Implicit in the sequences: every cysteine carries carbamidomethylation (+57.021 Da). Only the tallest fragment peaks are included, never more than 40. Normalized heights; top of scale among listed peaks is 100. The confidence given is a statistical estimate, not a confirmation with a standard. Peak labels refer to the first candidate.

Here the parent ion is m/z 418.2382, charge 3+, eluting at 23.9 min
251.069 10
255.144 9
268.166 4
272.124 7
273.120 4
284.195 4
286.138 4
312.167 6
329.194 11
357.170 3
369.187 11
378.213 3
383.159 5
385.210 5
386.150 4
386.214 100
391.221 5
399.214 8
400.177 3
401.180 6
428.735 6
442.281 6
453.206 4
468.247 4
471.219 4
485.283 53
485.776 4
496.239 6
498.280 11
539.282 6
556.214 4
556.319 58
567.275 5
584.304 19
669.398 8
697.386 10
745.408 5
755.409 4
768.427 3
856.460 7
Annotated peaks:
386.214  y4
556.319  y6
485.283  y5
584.304  b6
369.187  y4-NH3
329.194  y3
697.386  b7
255.144  y2-NH3
669.398  y7
272.124  internal VGD
312.167  y3-NH3
385.210  internal VGDL
567.275  b6-NH3
471.219  b5
284.195  internal LAV
286.138  internal GDL
453.206  b5-H2O
768.427  b8
Best candidate: AQVGDLLAVGGPR
P(correct): 0.99
Other candidates: none in contention
Mods: none
Elemental formula: C54H93N17O17
Bond coverage: 6 of 12
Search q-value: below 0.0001
Stretches of unproven order: A1-D5, G11-R13

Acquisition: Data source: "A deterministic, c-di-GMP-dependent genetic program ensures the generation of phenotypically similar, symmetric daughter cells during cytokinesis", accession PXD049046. Origin (species): Myxococcus xanthus. Experimental condition: material: cells; treatment: biotin 100 µM and cephalexin 35 µg/ml; time: 4 h; medium: 1% CTT liquid medium; extract: streptavidin enrichment of biotinylated proteins, on-bead tryptic digest. Cleaved with trypsin. Fragment spectra were generated by HCD and measured on Orbitrap Exploris 480.